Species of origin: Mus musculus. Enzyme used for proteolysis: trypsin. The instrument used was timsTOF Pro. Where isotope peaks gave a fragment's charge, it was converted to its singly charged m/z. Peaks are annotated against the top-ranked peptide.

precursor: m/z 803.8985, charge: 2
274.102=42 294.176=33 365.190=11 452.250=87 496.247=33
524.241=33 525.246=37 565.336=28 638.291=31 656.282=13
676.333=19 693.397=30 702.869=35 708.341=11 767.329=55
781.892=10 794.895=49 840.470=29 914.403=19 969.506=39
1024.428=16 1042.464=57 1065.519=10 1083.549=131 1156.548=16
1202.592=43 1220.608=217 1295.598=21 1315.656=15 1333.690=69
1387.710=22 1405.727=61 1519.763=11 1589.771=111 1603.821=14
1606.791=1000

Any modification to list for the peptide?
None to report.

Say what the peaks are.
precursor 1606.791
y10 1220.608
y9 1083.549
y4 452.250
y11 1333.690
b9 1042.464
b7 767.329
precursor-H2O^2 794.895
y10-H2O 1202.592
b3 274.102
y8 969.506
y12^2 702.869
b5 524.241
y2 294.176
b6 638.291
y6 693.397
y7 840.470
y5 565.336
y12-NH3 1387.710
b12-H2O 1295.598
b8 914.403
y13 1519.763
y9-H2O 1065.519

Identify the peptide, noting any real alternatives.
SDALHNEFQLGTFK - firm

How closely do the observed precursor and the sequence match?
The m/z should be 803.8966 in theory, so the error is +2.3 ppm.

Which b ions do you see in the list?
b3, b5, b6, b7, b8 and b9.

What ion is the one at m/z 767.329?
Peak m/z 767.329 -> b7: the first 7 residues (SDALHNE), charge 1+.

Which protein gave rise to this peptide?
Collagen alpha-5(VI) chain (Col6a5, A6H584), residues 75 to 88; number of other genes with the same peptide: 1.